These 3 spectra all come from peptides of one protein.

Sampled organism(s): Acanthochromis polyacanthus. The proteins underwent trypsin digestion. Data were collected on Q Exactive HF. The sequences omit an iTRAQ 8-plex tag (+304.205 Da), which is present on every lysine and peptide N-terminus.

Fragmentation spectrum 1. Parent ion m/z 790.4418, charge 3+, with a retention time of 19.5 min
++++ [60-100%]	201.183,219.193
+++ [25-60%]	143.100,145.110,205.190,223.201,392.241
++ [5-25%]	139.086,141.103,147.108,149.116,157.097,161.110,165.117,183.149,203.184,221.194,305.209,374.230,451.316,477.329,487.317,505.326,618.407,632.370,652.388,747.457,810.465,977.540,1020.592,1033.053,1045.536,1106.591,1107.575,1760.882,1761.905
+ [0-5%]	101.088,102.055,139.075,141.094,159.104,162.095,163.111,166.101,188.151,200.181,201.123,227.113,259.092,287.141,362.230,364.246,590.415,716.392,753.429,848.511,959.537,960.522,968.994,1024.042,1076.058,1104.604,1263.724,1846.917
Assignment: SLLETEESRPIGTGGSK
Match confidence: 0.99
Other contenders: none found
Marked peaks:
y1+: 451.316
y4+: 652.388
y5+: 753.429
y6+: 810.465
y8+: 1020.592
y10+: 1263.724
y10++: 632.370
b1+: 392.241
b2+: 505.326
b3+: 618.407
b4+: 747.457
b5+: 848.511
b6+: 977.540
b7+: 1106.591
b2-H2O+: 487.317
b6-H2O+: 959.537
a1+: 364.246
a2+: 477.329
a3+: 590.415
Imm-E: 102.055
whole tag: 305.209

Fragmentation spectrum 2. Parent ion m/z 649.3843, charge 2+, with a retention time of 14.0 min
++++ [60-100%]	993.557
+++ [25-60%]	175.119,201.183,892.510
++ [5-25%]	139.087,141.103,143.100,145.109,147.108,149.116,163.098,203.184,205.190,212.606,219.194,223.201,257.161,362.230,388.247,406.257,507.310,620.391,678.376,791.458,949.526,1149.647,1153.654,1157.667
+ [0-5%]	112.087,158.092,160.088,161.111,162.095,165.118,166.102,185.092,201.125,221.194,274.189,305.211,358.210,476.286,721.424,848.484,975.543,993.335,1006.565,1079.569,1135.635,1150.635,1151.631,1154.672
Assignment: TTITTTTVR
Match confidence: 0.99
Other contenders: none found
Marked peaks:
y1+: 175.119
y2+: 274.189
y4+: 476.286
y6+: 678.376
y7+: 791.458
y8+: 892.510
b1+: 406.257
b2+: 507.310
b3+: 620.391
y1-NH3+: 158.092
y2-NH3+: 257.161
y3-NH3+: 358.210
b7-H2O+: 1006.565
Imm-R-NH3: 112.087
whole tag: 305.211

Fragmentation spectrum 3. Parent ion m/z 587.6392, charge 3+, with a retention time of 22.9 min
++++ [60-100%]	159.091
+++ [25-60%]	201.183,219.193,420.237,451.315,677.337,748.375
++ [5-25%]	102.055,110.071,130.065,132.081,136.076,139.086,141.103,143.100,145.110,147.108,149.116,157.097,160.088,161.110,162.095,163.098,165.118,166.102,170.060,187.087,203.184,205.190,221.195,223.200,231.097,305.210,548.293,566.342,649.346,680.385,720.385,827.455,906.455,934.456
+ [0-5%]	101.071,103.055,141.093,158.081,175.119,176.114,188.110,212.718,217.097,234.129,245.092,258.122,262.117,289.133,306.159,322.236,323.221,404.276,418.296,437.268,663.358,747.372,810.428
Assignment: DQEAWFNDK
Match confidence: 0.99
Other contenders: none found
Marked peaks:
y1+: 451.315
y2+: 566.342
y3+: 680.385
y4+: 827.455
b1+: 420.237
b2+: 548.293
b3+: 677.337
b4+: 748.375
b5+: 934.456
y3-NH3+: 663.358
y4-NH3+: 810.428
a3+: 649.346
a5+: 906.455
internal-AW: 258.122
internal-FN: 262.117
Imm-Q: 101.071
Imm-E: 102.055
Imm-W: 159.091
whole tag: 305.210

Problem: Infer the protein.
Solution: Si:ch211-156l18.7 (A0A3Q1F4C7).

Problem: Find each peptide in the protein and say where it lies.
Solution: DQEAWFNDK (273-281), SLLETEESRPIGTGGSK (389-405), TTITTTTVR (406-414).

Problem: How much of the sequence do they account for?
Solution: That is 35 of 415 residues, so 8%.